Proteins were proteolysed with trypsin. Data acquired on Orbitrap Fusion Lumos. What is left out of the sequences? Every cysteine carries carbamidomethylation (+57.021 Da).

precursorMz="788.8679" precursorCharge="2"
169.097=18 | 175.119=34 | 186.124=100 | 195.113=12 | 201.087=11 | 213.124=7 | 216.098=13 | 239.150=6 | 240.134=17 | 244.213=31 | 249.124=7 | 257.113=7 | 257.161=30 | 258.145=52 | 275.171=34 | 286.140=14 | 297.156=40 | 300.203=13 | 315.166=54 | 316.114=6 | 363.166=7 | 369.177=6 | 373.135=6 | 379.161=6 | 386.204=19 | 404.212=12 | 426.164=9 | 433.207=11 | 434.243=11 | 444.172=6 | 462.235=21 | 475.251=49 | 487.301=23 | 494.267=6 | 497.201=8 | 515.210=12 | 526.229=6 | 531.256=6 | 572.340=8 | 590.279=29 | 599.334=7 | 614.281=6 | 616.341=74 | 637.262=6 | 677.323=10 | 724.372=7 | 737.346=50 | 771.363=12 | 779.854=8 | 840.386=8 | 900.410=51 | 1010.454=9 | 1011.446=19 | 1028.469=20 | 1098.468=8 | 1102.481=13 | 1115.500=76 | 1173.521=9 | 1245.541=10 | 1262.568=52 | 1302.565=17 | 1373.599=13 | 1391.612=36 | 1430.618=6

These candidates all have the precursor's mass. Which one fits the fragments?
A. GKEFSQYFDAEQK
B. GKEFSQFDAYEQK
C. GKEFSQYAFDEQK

A fits best. Matched fragment ions of the b and y series: 20 for A, 15 for B and 17 for C.

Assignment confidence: 0.99
Ions assigned: 275.171 [y2] | 404.212 [y3] | 475.251 [y4] | 590.279 [y5] | 737.346 [y6] | 369.177 [y6++] | 900.410 [y7] | 1028.469 [y8] | 1115.500 [y9] | 1262.568 [y10] | 1391.612 [y11] | 186.124 [b2] | 315.166 [b3] | 462.235 [b4] | 677.323 [b6] | 840.386 [b7] | 1102.481 [b9] | 1173.521 [b10] | 1302.565 [b11] | 1430.618 [b12] | 257.161 [y2-H2O] | 258.145 [y2-NH3] | 386.204 [y3-H2O] | 1010.454 [y8-H2O] | 1011.446 [y8-NH3] | 1098.468 [y9-NH3] | 1245.541 [y10-NH3] | 1373.599 [y11-H2O] | 169.097 [b2-NH3] | 297.156 [b3-H2O] | 531.256 [b5-H2O] | 434.243 [a4] | 779.854 [precursor-H2O++] | 201.087 [int AE] | 216.098 [int SQ] | 316.114 [int DAE] | 363.166 [int FSQ] | 379.161 [int SQY] | 426.164 [int YFD] | 444.172 [int DAEQ] | 497.201 [int YFDA] | 526.229 [int FSQY]